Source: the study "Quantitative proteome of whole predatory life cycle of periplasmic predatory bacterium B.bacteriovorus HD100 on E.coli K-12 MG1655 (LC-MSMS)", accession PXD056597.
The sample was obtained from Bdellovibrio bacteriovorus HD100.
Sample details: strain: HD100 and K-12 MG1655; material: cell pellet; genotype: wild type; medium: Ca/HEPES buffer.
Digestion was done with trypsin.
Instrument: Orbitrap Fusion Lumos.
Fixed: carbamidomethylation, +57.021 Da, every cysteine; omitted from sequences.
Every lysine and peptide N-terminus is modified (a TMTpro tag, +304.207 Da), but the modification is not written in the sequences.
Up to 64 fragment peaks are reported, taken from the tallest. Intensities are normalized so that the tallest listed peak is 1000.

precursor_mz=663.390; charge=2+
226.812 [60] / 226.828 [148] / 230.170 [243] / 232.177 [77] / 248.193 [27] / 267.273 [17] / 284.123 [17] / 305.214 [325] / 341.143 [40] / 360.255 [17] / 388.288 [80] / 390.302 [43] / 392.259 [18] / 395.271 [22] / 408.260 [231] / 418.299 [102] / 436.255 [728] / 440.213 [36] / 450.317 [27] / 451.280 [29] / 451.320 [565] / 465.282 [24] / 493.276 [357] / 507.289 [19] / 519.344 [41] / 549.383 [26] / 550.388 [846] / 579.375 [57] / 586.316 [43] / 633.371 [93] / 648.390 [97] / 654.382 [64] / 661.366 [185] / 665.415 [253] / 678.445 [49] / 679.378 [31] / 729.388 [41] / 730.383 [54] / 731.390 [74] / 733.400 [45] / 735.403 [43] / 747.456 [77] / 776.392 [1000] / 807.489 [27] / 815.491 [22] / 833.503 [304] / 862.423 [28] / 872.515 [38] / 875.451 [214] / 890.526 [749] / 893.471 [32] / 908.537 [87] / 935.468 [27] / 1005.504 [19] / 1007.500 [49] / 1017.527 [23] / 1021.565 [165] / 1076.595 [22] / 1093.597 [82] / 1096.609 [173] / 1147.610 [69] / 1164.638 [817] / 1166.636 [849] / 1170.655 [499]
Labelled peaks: 451.320 is y1 +K; 550.388 is y2 +V; 665.415 is y3 +D; 833.503 is y5 +PA; 890.526 is y6 +G; 436.255 is b1 +M; 493.276 is b2 +G; 661.366 is b4 +PA; 776.392 is b5 +D; 648.390 is y3-NH3; 815.491 is y5-H2O; 872.515 is y6-H2O; 408.260 is a1; 465.282 is a2; 633.371 is a4; 654.382 is precursor-H2O++; 284.123 is PAD internal; 341.143 is GPAD internal; 305.214 is whole tag
Candidate peptides: {"MGPADVK": "99%"}
Modifications: only the fixed ones
Elemental formula: C46[13C]14H102N10[15N]4O16S
Intensity explained: 56%
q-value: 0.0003
Source protein: Uncharacterized protein (Bd0644, Q6MQ41)
Protein's organism: Bdellovibrio bacteriovorus
Precursor neutral mass: 1324.765 Da
Residues whose order the peaks leave open: P3-A4